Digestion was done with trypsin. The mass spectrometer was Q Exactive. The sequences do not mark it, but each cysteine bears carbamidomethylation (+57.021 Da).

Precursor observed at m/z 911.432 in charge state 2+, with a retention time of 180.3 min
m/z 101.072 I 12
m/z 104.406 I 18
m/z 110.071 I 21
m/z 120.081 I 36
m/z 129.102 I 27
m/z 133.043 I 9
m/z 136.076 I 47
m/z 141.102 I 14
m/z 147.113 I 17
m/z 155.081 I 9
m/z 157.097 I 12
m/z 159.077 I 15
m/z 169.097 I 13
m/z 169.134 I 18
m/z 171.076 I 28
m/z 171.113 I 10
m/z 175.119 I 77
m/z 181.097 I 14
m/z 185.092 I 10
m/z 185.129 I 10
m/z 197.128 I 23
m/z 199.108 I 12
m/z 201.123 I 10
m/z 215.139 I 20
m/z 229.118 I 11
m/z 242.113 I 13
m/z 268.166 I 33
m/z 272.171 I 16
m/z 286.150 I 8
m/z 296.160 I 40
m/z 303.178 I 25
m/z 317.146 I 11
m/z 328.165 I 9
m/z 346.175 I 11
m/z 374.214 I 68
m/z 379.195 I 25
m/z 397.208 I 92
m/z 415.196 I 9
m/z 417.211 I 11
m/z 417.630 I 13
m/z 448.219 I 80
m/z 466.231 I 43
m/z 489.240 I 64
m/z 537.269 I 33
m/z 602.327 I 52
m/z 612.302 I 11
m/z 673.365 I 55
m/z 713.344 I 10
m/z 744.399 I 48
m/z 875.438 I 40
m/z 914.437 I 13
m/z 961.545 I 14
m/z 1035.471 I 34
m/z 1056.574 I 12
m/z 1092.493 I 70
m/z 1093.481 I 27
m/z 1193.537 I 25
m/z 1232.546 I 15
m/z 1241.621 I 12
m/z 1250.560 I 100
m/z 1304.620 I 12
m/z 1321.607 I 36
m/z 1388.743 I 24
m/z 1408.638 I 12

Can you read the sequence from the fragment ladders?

The precursor ion (m/z 911.432, charge 2+) has a neutral mass of 1820.849 Da.

Beginning at water plus a proton (19.018), read the y ions from the C-terminus:
y1 175.119: +156.101 = R
y2 303.178: +128.059 = Q
y3 374.214: +71.036 = A
y4 489.240: +115.026 = D
y5 602.327: +113.087 = L/I
y6 673.365: +71.038 = A
y7 744.399: +71.034 = A
y8 875.438: +131.039 = M
y9 1035.471: +160.033 = C(+57.02)
y10 1092.493: +57.022 = G
y11 1193.537: +101.044 = T
y12 1250.560: +57.023 = G
y13 1321.607: +71.047 = A
y14 1408.638: +87.031 = S
Intact peptide (MH+) less the final y ion: 413.22 = unidentified residues

Combined: {413.22}SAGTGCMAALDAQR. These steps give only the mass of each gap. Mass does not tell L from I, so L stands for either.

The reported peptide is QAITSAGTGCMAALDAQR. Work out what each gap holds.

The gap of 413.22 is QAIT, calculated 413.227.
Peptide mass: 1820.851 Da (calculated).

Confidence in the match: very strong
Marked peaks: 101.072 (a1), 133.043 (immonium C(cam)), 159.077 (internal SA), 175.119 (y1), 185.129 (internal AI), 197.128 (internal IT-H2O), 201.123 (internal LD-CO), 215.139 (internal IT), 229.118 (internal LD), 286.150 (y2-NH3), 296.160 (b3-NH3), 303.178 (y2), 317.146 (internal TSAG), 374.214 (y3), 397.208 (b4-NH3), 489.240 (y4), 602.327 (y5), 612.302 (b7-NH3), 673.365 (y6), 713.344 (b8-NH3), 744.399 (y7), 875.438 (y8), 1035.471 (y9), 1092.493 (y10), 1193.537 (y11), 1232.546 (y12-H2O), 1250.560 (y12), 1321.607 (y13), 1408.638 (y14)